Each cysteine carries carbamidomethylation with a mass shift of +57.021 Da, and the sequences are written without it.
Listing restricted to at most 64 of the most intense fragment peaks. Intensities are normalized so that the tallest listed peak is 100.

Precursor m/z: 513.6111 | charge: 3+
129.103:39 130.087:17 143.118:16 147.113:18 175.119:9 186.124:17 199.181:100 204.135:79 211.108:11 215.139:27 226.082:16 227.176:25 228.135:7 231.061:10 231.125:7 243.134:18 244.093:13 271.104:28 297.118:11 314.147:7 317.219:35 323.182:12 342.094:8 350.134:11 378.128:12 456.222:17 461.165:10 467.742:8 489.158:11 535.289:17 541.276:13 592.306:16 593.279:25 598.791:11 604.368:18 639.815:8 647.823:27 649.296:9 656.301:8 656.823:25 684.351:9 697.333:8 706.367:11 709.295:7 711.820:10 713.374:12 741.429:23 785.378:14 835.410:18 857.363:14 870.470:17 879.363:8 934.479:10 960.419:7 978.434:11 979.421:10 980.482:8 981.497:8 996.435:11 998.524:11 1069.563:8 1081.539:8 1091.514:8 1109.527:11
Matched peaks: 199.181 a2+; 204.135 y2+; 129.103 y1-H2O+; 317.219 y3+; 215.139 LE-CO internal; 647.823 y12-H2O++; 656.823 y12++; 227.176 b2+; 741.429 y7+; 604.368 y6+; 147.113 y1+; 243.134 LE internal; 870.470 y8+; 186.124 y2-H2O+; 535.289 y10++; 130.087 y1-NH3+; 592.306 y11++; 226.082 EN-H2O internal; 244.093 EN internal; 713.374 y13++; 998.524 y9+; 981.497 y9-NH3+; 1069.563 y10+; 314.147 NAQ internal
Putative peptide: LLENAQEHSTVIGK (0.99)
Mods: none
Formula: C66H111N19O23
Calculated mass: 1537.8100 Da
Precursor mass error: +0.9 ppm
Bond coverage: 11 of 13
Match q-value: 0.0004
From protein: Gap junction alpha-3 protein (GJA3, Q9Y6H8)
Measured neutral mass: 1537.811 Da
Order not shown by the fragments: S9-V11

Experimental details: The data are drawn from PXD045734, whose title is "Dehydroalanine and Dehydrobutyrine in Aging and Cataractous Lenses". In terms of species, the sample is from Homo sapiens. Sample conditions: material: lens fiber cells; extract: urea-insoluble fraction. The protease here was trypsin. Precursors were fragmented using HCD; instrument: Q Exactive.